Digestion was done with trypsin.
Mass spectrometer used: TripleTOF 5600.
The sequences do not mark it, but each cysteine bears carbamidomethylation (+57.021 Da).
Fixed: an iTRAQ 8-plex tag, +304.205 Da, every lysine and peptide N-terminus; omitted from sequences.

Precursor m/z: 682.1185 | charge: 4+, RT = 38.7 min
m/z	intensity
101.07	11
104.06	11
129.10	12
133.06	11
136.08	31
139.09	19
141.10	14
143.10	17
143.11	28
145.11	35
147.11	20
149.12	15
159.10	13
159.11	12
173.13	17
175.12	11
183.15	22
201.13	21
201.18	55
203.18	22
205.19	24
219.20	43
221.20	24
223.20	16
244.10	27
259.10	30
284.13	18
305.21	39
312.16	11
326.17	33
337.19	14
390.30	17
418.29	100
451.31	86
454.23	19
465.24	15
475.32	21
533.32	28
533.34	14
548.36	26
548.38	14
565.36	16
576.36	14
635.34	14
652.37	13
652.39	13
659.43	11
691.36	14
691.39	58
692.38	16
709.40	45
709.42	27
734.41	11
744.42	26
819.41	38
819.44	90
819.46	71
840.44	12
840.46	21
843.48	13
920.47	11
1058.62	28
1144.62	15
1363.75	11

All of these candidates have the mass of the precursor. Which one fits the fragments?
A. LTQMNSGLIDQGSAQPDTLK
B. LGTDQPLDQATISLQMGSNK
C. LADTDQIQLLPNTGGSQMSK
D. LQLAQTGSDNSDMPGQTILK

Candidate B. Counting the matched b and y ions gives 2 for A, 11 for B, 2 for C and 3 for D.

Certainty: firm
What each peak is:
imm. M	104.06
a1	390.30
b1	418.29
y1	451.31
internal DQPL	454.23
b2	475.32
a3	548.38
y2	565.36
b3	576.36
y3	652.39
b4	691.39
y4-NH3	692.38
y4	709.42
b5	819.46
y13-NH3^2	840.44
y5	840.46
b8	1144.62